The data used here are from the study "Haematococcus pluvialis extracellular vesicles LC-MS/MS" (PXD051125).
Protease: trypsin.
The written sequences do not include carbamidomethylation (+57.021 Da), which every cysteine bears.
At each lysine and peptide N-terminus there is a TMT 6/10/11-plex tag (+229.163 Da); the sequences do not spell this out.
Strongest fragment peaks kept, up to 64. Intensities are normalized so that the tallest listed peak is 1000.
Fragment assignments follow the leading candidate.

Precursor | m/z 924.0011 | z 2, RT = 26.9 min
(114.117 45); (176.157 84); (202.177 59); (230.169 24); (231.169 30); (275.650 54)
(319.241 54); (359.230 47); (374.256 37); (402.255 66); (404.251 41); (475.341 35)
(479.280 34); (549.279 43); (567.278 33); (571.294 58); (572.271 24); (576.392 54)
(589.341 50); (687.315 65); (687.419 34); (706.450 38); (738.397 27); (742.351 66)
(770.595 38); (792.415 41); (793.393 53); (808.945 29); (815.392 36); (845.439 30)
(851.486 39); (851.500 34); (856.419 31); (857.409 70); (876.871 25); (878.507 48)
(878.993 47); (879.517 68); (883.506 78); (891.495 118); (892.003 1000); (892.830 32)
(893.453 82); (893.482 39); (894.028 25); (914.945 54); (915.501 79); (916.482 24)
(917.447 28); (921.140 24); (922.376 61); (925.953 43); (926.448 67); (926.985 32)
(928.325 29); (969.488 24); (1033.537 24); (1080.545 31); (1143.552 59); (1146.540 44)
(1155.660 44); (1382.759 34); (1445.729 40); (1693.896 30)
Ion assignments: tag ion = 230.169, a2+ = 374.256, b2+ = 402.255, y2+ = 475.341, y3+ = 576.392, y4-NH3+ = 687.419, b6+ = 856.419, y6+ = 878.507, p-CH4SO++ = 892.003, p-NH3++ = 915.501, b7+ = 969.488, b9+ = 1143.552, y11+ = 1445.729
Proposed sequence: ATM[Oxidation]GSYISSQTVK [90%]
Chemical formula: C74[13C]8H137N17[15N]2O26S
Theoretical neutral mass: 1845.9912 Da
Mass error: -1.9 ppm
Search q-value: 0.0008
Precursor neutral mass: 1845.988 Da
Residues whose order the peaks leave open: A1-T2, M3-Y6, V12-K13